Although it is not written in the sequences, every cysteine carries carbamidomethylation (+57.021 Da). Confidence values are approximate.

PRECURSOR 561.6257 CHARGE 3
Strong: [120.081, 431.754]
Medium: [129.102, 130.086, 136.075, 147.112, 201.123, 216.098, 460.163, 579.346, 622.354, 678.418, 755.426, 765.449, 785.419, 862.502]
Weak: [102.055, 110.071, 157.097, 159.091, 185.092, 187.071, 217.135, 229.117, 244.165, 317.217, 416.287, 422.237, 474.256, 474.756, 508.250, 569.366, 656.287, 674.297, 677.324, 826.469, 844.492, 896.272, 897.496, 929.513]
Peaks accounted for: 147.112: y1 +K, 317.217: y3 +GL, 416.287: y4 +V, 579.346: y5 +Y, 678.418: y6 +V, 765.449: y7 +S, 862.502: y8 +P, 431.754: y8(2+), 216.098: b2 +NT, 460.163: b4 +ED, 674.297: b6 +IT, 129.102: y1-H2O, 130.086: y1-NH3, 844.492: y8-H2O, 656.287: b6-H2O, 157.097: int VG, 185.092: int PS, 201.123: int DI-CO, 229.117: int DI, 102.055: immonium E, 120.081: immonium F, 136.075: immonium Y
Top hit: NTEDITFPSVYVGLK 0.99
Calculated monoisotopic mass: 1681.8563 Da
Error: -0.6 ppm
Share of listed intensity explained: 75%
Backbone bonds with an ion: 10 of 14
Protein: Tripartite motif-containing protein 16 (TRIM16, O95361)
Protein's organism: Homo sapiens
Another precursor seems to contribute: KVDIIADAAYSIFQK/3 at m/z 561.31, with 422.237: y3, 569.366: b5, 622.354: y5, 755.426: b7, 785.419: y6, 826.469: b8, 897.496: b9

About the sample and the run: Sample organism: Homo sapiens. Experimental condition: material: cell line; strain: 59M. Protease used: trypsin. Tandem mass spectra were obtained by HCD.